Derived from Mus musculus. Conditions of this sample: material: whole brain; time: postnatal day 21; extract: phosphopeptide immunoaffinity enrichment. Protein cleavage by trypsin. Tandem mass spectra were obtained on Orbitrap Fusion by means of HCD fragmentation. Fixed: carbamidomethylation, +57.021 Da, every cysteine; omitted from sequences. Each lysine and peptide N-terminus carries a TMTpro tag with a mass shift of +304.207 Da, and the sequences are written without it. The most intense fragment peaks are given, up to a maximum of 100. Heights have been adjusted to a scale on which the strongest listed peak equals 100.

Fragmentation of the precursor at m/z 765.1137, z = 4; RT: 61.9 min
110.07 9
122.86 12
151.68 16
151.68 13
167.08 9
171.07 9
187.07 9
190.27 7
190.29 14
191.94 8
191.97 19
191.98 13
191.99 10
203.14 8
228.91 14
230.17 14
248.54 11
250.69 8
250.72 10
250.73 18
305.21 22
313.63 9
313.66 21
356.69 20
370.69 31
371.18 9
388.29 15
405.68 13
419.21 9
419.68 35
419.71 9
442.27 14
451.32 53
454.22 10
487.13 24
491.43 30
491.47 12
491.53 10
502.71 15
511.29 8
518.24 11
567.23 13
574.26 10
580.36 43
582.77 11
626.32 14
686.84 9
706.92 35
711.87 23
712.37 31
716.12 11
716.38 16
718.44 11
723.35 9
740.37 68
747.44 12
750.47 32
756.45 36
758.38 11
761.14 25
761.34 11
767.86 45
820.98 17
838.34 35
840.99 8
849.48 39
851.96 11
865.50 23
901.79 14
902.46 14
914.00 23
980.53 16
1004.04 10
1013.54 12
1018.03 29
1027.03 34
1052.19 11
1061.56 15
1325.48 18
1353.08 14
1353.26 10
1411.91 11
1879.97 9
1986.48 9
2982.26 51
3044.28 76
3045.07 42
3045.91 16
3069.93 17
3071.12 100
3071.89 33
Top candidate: HS(+79.97)DNPS(+79.97)EEGEVKDDGLEK (99%)
Elemental formula: C104[13C]21H202N26[15N]6O51P2; Monoisotopic mass: 3056.4199 Da; Precursor error: +1.9 ppm; Share of listed intensity explained: 36%; Backbone bonds with an ion: 12 of 17; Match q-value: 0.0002; Source protein: Chromodomain-helicase-DNA-binding protein 2 (Chd2, E9PZM4); Protein's organism: Mus musculus
Ion assignments: 110.07: immonium H | 305.21: tag ion | 313.66: b3-H3PO4(2+) | 370.69: b4-H3PO4(2+) | 419.21: b5-H3PO4(2+) | 419.68: b4(2+) | 419.71: b5-H3PO4(2+)+i | 442.27: b1 | 451.32: y1 | 502.71: b6-H3PO4(2+) | 511.29: b2-H3PO4 | 567.23: b7-H3PO4(2+) | 580.36: y2 | 626.32: b3-H3PO4 | 706.92: y7(2+) | 718.44: internal-GEVK | 740.37: b4-H3PO4 | 750.47: y4 | 756.45: y8(2+) | 820.98: y9(2+) | 838.34: b4 | 849.48: y10(2+) | 865.50: y5 | 914.00: y11(2+) | 980.53: y6 | 1061.56: y14-H3PO4(2+)